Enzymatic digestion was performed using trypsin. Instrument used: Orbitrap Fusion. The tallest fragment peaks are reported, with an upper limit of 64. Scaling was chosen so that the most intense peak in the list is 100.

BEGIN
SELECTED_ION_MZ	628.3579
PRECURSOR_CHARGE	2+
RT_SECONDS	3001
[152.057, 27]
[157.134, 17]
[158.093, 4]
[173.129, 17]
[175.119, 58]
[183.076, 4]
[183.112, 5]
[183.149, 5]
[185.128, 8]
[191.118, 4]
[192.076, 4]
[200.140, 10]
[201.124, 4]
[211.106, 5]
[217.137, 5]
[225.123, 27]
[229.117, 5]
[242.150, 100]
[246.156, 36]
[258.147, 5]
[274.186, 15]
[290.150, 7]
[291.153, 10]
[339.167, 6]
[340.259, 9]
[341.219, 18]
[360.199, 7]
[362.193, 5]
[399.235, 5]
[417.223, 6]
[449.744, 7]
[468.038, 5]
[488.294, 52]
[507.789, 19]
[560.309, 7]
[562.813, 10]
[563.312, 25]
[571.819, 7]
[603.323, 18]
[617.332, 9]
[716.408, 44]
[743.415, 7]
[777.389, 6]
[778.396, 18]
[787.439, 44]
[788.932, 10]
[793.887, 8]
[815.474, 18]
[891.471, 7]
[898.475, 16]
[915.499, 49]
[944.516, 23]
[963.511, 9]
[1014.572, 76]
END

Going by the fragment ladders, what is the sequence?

Precursor neutral mass is 1254.701 Da (m/z 628.3579, charge state 2+).

y fragments, read from the C-terminus, starting with one water and one proton (19.018):
y1 175.119: +156.101 = R
y2 246.156: +71.037 = A
y3 360.199: +114.043 = N
y4 488.294: +128.095 = K
y5 603.323: +115.029 = D
y6 716.408: +113.085 = L/I
y7 787.439: +71.031 = A
y8 915.499: +128.060 = Q
y9 1014.572: +99.073 = V
From the last y ion to the intact peptide (MH+): 241.14 = possibly L/I + Q (order not shown)

b series (read from the N-terminus; start 1.007, a proton):
b2 242.150: +241.143 = possibly L/I + Q (order not shown)
b3 341.219: +99.069 = V

So far the sequence reads <gap 241.143>VQALDKNAR, with masses in place of the unread parts. L = Leu or Ile.

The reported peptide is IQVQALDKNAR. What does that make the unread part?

IQ weighs 241.143, for the gap of 241.143.
Total: 1254.704 Da calculated, 1254.701 Da from the precursor.

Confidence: 99%
What each peak is:
242.150 → b2
1014.572 → y9
175.119 → y1
488.294 → y4
915.499 → y8
716.408 → y6
787.439 → y7
246.156 → y2
225.123 → b2-NH3
563.312 → y10-NH3(2+)
507.789 → y9(2+)
603.323 → y5
341.219 → b3
157.134 → AL-CO internal
898.475 → y8-NH3
562.813 → y10-H2O(2+)
185.128 → AL internal
571.819 → y10(2+)
449.744 → y8-NH3(2+)
360.199 → y3
229.117 → LD internal
201.124 → LD-CO internal
158.093 → y1-NH3